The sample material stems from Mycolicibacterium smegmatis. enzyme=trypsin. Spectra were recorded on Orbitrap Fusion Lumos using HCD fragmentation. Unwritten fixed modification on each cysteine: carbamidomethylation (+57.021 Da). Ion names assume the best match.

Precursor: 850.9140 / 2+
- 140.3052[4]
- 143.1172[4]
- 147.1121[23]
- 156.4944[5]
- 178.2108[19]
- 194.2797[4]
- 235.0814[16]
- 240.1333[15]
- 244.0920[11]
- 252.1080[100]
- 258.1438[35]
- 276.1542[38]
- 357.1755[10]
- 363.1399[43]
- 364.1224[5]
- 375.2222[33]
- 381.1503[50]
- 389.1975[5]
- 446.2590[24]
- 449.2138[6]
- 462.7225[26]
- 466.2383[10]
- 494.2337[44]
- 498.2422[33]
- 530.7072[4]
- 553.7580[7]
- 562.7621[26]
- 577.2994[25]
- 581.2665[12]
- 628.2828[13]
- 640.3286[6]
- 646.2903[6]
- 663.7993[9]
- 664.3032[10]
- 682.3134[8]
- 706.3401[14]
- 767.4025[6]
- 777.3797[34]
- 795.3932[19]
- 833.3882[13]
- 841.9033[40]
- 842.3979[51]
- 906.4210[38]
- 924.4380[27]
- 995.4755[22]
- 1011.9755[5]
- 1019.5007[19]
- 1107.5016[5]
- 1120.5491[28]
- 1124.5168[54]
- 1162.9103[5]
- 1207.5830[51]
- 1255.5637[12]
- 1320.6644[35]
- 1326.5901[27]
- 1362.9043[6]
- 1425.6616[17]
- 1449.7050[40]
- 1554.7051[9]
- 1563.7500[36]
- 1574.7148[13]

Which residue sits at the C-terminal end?
K, lysine.

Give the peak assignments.
ion	m/z
y1+ +K	147.1121
y2+ +E	276.1542
y3+ +V	375.2222
y4+ +A	446.2590
y5+ +M	577.2994
y6+ +E	706.3401
y7+ +A	777.3797
y8+ +E	906.4210
y9+ +L	1019.5007
y10+ +T	1120.5491
y11+ +S	1207.5830
y12+ +L	1320.6644
y13+ +E	1449.7050
y14+ +N	1563.7500
b2+ +HN	252.1080
b3+ +E	381.1503
b4+ +L	494.2337
b5+ +S	581.2665
b6+ +T	682.3134
b7+ +L	795.3932
b8+ +E	924.4380
b8++	462.7225
b9+ +A	995.4755
b9++	498.2422
b10+ +E	1124.5168
b10++	562.7621
b11+ +M	1255.5637
b11++	628.2828
b12+ +A	1326.5901
b12++	663.7993
b13+ +V	1425.6616
b14+ +E	1554.7051
y2-H2O+	258.1438
b2-NH3+	235.0814
b3-H2O+	363.1399
b3-NH3+	364.1224
b6-H2O+	664.3032
b10-H2O++	553.7580
a4+	466.2383
a7+	767.4025
precursor-H2O++	841.9033
precursor-NH3++	842.3979
int. NE	244.0920
int. NEL	357.1755

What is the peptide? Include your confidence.
HNELSTLEAEMAVEK
Probability correct: 0.99

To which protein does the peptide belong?
DNA-directed RNA polymerase subunit beta' (rpoC, A0QS66), residues 145 to 159.

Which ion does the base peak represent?
It is b2+ at m/z 252.1080: the first 2 residues (HN), charge 1+.